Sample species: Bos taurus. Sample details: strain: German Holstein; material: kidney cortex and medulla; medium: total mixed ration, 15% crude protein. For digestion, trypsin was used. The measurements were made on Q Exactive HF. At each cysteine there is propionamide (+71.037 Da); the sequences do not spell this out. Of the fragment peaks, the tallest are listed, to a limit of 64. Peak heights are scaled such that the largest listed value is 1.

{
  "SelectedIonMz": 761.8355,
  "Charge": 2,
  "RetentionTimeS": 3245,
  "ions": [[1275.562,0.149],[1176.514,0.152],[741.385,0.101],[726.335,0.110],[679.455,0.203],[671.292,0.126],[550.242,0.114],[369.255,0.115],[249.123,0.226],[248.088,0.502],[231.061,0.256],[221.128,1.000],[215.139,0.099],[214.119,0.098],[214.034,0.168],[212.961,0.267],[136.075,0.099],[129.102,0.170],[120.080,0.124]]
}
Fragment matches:
248.088 y2 +ND
249.123 b2 +TF
1176.514 b9
1275.562 b10 +V
231.061 y2-NH3
221.128 a2
214.119 int(VN)
120.080 imm F
Hits:
- TFTNIHWM(+15.99)EVND	0.90
Mods: oxidation on M8
Formula: C67H95N17O22S
Calculated monoisotopic mass: 1521.6558 Da
Precursor mass error: +0.4 ppm
Intensity explained: 61%
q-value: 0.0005
Protein: Peptide deformylase (PDF, F1N5S7)
Protein's organism: Bos taurus
Residues whose order the peaks leave open: T1-F2, T3-E9, N11-D12